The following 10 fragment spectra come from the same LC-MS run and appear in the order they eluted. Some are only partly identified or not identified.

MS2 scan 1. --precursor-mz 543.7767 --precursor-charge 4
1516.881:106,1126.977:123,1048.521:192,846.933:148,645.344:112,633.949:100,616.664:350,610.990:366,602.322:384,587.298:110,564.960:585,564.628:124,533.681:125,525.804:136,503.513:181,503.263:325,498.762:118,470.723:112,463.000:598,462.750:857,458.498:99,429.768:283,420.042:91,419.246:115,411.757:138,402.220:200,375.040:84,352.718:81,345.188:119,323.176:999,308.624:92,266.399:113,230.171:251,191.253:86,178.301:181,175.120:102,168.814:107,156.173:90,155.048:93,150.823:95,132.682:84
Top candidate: unknown

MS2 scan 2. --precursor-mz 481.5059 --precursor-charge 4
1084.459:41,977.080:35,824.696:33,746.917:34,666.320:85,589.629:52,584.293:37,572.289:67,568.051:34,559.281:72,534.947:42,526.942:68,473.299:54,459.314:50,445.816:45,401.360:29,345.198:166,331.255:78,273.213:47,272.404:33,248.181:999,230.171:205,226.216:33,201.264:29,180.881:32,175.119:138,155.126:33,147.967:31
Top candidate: unassigned

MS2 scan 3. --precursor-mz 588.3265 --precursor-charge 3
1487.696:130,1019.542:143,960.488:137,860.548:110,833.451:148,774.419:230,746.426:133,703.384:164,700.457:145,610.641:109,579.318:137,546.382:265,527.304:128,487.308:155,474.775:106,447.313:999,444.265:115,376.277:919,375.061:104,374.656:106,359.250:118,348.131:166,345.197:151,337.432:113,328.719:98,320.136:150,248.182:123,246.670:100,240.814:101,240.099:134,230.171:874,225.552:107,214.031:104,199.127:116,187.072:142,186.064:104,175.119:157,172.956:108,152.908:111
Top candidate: unidentified

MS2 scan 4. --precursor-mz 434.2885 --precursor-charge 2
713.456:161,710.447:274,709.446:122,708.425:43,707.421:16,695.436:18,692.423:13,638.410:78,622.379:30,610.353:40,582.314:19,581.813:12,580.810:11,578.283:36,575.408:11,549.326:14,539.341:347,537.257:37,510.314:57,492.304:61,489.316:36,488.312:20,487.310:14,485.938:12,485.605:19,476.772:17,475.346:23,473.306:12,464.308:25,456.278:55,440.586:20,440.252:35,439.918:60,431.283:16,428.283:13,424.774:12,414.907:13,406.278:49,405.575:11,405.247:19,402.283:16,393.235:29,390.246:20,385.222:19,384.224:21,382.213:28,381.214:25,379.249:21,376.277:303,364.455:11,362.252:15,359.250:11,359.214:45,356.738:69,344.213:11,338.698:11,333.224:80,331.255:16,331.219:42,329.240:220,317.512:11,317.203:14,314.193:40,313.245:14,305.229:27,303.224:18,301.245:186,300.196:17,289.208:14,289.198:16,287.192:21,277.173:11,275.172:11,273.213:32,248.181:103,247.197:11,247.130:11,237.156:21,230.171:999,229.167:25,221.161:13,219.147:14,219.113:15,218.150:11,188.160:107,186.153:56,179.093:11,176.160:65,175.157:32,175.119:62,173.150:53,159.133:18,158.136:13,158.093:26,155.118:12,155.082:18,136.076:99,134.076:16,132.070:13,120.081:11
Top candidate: unidentified

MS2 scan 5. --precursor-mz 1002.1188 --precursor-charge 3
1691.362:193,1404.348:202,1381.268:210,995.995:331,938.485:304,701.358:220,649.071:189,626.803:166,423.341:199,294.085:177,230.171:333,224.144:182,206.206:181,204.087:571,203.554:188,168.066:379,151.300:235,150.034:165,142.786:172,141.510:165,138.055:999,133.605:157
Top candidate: unassigned

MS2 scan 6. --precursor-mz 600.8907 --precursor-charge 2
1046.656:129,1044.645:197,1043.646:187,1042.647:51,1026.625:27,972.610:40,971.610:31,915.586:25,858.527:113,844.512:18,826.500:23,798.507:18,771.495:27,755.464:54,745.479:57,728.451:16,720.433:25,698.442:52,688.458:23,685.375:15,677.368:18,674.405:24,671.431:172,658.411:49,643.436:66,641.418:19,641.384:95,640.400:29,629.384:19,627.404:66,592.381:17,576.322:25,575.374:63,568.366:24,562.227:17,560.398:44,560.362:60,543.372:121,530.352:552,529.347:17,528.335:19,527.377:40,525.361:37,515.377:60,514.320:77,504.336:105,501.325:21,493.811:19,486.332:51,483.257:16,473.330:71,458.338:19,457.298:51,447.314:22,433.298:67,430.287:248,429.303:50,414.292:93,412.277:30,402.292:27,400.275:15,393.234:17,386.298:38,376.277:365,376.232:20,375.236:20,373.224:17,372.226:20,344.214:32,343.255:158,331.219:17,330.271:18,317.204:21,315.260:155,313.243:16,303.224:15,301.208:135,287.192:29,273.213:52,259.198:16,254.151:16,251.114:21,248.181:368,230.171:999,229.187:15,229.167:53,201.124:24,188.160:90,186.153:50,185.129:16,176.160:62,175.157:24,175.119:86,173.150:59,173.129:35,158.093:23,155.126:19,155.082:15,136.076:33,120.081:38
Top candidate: [TMT6plex]-ISIQPGK[TMT6plex] 90%
Calculated mass: 1199.7644 Da; Error: +2.1 ppm; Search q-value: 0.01
Fragment ions:
whole tag: 230.171
a1: 315.260
b1: 343.255
y1: 376.277
a2: 402.292
b2-H2O: 412.277
b2: 430.287
y2: 433.298
a3: 515.377
b3-H2O: 525.361
y3: 530.352
b3: 543.372
precursor-NH3++: 592.381
y4-H2O: 640.400
y4-NH3: 641.384
a4: 643.436
y4: 658.411
b4: 671.431
y5: 771.495
y6: 858.527
Probably mixed in: [TMT6plex]-GGLGLAGAK[TMT6plex] [z=2] - b2 344.214, y2 447.314, b3 457.298, y3 504.336, b4 514.320, y4 575.374, b5 627.404, y5 688.458, b6 698.442, y6 745.479, b7 755.464, b8 826.500, y8 915.586

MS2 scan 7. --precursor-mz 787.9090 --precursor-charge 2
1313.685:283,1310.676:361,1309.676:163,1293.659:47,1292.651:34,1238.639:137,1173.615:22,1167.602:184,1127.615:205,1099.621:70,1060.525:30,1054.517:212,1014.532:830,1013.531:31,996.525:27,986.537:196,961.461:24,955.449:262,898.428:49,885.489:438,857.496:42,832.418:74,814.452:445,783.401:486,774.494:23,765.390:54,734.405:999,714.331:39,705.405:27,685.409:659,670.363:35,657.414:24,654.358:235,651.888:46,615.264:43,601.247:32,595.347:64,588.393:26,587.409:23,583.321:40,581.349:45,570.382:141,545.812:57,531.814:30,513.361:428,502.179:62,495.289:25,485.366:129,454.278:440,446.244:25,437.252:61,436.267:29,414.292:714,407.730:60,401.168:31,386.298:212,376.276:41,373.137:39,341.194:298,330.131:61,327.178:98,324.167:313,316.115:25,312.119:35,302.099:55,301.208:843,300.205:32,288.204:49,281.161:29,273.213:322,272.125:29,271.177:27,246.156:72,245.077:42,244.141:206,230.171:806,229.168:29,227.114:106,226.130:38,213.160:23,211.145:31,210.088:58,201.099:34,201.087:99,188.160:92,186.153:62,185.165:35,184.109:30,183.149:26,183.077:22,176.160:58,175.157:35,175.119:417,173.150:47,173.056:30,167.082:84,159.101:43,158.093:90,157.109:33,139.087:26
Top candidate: unidentified

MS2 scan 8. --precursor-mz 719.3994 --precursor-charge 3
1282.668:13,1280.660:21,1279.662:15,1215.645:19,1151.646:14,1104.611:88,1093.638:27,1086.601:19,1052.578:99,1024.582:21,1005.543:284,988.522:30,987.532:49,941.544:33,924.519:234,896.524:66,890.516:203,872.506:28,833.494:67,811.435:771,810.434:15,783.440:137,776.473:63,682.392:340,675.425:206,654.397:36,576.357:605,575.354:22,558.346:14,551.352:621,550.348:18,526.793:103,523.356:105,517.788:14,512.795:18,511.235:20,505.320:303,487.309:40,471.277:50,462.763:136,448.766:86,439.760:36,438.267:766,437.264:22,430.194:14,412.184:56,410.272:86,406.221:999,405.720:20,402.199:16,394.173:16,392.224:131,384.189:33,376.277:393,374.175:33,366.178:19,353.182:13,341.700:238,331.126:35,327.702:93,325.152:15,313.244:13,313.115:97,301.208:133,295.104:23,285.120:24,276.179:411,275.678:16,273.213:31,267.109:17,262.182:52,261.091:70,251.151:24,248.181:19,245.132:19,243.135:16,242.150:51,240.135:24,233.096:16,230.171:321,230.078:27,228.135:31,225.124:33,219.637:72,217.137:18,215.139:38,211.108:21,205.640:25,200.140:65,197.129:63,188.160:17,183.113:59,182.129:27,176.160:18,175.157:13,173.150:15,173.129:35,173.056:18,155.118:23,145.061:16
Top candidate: unknown

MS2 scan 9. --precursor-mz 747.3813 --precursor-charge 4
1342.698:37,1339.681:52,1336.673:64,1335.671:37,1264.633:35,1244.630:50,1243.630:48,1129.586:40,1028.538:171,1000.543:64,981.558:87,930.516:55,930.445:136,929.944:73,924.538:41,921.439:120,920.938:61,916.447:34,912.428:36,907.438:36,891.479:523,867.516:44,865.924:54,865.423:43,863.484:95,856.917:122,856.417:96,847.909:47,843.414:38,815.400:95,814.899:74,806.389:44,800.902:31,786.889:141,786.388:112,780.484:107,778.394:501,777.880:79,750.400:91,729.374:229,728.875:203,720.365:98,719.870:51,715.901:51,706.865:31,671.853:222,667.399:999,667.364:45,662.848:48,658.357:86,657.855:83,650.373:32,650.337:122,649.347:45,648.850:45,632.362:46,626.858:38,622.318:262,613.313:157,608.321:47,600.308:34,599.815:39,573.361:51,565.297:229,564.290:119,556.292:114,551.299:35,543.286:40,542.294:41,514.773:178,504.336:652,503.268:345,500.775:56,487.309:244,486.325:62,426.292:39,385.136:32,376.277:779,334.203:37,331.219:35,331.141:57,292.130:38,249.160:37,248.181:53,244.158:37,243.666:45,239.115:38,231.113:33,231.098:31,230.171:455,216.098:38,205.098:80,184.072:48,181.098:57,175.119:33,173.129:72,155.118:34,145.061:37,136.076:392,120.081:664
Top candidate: unassigned

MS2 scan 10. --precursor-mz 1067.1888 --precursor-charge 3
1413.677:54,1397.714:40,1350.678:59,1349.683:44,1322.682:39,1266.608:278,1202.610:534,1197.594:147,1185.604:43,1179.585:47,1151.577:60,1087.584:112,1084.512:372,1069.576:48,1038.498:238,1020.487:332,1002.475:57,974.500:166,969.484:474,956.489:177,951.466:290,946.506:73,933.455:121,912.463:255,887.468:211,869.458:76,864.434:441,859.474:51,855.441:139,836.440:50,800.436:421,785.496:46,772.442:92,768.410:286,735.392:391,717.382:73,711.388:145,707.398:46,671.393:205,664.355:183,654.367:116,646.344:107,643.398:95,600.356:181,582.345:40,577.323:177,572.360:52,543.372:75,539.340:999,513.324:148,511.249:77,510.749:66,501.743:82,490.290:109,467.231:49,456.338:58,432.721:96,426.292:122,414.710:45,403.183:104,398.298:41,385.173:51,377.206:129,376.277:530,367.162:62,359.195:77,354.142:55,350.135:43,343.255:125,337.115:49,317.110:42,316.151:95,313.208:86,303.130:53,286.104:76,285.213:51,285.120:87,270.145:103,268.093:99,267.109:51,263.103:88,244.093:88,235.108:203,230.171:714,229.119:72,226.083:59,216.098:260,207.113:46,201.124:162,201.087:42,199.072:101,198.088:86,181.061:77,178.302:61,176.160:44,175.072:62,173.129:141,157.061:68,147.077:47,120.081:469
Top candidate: unassigned

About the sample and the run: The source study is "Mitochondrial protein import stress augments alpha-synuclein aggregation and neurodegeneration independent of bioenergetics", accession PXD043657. Source species: Mus musculus. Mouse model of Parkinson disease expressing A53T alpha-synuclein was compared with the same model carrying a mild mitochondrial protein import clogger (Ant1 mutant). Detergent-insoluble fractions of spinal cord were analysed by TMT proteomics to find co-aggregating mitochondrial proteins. Recorded for this sample: material: spinal cord, Triton X-100 insoluble fraction; extract: 0.5% Triton X-100 insoluble fraction. The digestion used trypsin. Spectrometer: Orbitrap Fusion Lumos.